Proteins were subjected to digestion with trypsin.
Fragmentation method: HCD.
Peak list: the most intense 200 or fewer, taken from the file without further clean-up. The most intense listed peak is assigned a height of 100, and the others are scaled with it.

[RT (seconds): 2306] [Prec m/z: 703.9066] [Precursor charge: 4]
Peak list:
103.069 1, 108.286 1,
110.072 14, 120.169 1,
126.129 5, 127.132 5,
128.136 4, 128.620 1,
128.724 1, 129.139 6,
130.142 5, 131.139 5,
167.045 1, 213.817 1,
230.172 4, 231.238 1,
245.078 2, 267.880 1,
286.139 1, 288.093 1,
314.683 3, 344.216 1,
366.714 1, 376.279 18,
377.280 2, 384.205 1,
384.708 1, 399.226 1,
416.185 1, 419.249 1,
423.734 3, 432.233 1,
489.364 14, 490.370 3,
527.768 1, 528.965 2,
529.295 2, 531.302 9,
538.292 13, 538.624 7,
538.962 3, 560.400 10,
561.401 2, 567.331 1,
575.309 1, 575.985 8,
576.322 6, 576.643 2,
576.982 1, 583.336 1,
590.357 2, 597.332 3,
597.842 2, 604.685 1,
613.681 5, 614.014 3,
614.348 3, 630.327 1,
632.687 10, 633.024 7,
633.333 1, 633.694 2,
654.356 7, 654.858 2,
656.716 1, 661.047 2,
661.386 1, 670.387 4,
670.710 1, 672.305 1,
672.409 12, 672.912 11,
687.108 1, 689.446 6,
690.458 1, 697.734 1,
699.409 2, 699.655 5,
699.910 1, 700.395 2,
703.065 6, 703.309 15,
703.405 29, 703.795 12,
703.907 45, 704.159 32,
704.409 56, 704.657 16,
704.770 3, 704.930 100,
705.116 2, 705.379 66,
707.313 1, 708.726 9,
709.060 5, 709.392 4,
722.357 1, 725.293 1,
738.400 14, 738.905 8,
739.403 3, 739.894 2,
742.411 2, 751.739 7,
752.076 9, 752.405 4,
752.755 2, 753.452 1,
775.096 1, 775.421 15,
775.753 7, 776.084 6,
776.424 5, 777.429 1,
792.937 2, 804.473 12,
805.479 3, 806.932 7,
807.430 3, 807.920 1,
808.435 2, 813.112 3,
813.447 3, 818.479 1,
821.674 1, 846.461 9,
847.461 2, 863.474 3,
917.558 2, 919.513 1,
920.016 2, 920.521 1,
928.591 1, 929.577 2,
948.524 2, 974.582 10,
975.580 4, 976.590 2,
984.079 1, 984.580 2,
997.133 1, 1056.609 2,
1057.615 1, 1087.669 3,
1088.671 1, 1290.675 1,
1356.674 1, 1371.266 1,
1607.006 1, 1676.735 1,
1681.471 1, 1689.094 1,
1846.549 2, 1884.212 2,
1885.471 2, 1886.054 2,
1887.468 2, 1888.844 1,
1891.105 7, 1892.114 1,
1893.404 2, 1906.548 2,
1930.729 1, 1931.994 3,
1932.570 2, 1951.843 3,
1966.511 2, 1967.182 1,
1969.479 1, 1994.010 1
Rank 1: [TMT6plex]-DSVPFAPLHNPAHLIGIDEALK[TMT6plex]
ID confidence: 99%
Monoisotopic mass: 2811.5689 Da; Precursor error: +10.1 ppm; Bonds covered: 17 of 21; Precursor neutral mass: 2811.597 Da; Residues whose order the peaks leave open: D1-S2, P4-F5, P7-L8, P11-A12
Identified fragments: 704.409 p^4+ iso2, 703.907 p^4+, 704.159 p^4+ iso1, 376.279 y1, 704.657 p^4+ iso3, 775.421 b5, 489.364 y2, 738.400 b12^2+, 110.072 immonium H, 538.292 b13^3+, 804.473 y5, 974.582 y7, 560.400 y3, 632.687 b16^3+, 846.461 b6, 708.726 b18^3+, 531.302 b3, 752.076 b19^3+ iso1, 738.905 b12^2+ iso1, 575.985 b14^3+, 654.356 b10^2+, 751.739 b19^3+, 633.024 b16^3+ iso1, 538.624 b13^3+ iso1, 806.932 b13^2+, 129.139 reporter, 689.446 y4, 576.322 b14^3+ iso1, 126.129 reporter, 776.424 b5 iso1, 613.681 b15^3+, 709.060 b18^3+ iso1, 699.655 p-17^4+, 127.132 reporter, 130.142 reporter, 131.139 reporter, 752.405 b19^3+ iso2, 128.136 reporter, 975.580 y7 iso1, 670.387 b17^3+, 709.392 b18^3+ iso2, 230.172 cleaved tag, 805.479 y5 iso1, 1087.669 y8, 538.962 b13^3+ iso2, 863.474 b14^2+, 807.430 b13^2+ iso1, 813.447 b21^3+ iso1, 813.112 b21^3+, 614.348 b15^3+ iso2, 597.332 b9^2+, 739.403 b12^2+ iso2, 490.370 y2 iso1, 614.014 b15^3+ iso1, 654.858 b10^2+ iso1, 917.558 y6, 377.280 y1 iso1, 976.590 y7 iso2, 561.401 y3 iso1, 984.580 y16^2+ iso1, 847.461 b6 iso1, 920.016 b15^2+, 948.524 b16^2+, 699.409 p-18^4+, 245.078 internal-DE, 1056.609 b8, 984.079 y16^2+, 699.910 p-17^4+ iso1, 777.429 b5 iso2, 1057.615 b8 iso1, 920.521 b15^2+ iso1, 1088.671 y8 iso1, 399.226 internal-IGID, 753.452 y12^2+, 1290.675 b10-17, 432.233 b2